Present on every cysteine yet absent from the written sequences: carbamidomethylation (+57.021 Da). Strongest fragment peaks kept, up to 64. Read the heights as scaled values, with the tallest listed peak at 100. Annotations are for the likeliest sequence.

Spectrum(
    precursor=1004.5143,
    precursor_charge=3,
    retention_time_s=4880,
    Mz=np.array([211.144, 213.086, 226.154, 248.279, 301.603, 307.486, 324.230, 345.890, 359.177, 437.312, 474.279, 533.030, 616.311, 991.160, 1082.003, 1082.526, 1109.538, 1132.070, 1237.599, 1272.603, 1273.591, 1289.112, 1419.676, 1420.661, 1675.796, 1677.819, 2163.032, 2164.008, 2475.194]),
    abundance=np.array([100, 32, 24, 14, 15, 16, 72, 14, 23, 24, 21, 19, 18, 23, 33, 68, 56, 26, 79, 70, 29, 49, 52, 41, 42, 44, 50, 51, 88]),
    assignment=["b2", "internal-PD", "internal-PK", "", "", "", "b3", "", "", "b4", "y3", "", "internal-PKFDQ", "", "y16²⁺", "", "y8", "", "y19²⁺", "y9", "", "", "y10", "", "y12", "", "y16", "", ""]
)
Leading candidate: LPIITPDVPKFDQQFYNYQTELWR [90%]
Mods: none
Calculated monoisotopic mass: 3010.5229 Da
Precursor error: -0.6 ppm
Intensity explained: 56%
Bonds covered: 10 of 23
From protein: Large ribosomal subunit protein mL46 (CAALFM_C500820WA, Q59X93)
Position in protein: 33-56
Taxon: Candida albicans
Measured neutral mass: 3010.521 Da
Order taken from the database: L1-P2, P6-V8, P9-D12, N17-E21, L22-R24

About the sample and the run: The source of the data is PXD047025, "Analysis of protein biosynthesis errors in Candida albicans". Source organism: Candida albicans. The study develops mass spectrometry and bioinformatics pipelines to detect low-level amino acid misincorporation across the Candida albicans proteome. It compares a wild-type strain with an engineered strain that misincorporates leucine at high levels at CUG codons. Each lysate was split into 8 gel fractions, and the fractions were reinjected using exclusion lists. The proteins were cleaved with trypsin. The measurements were made on Q Exactive.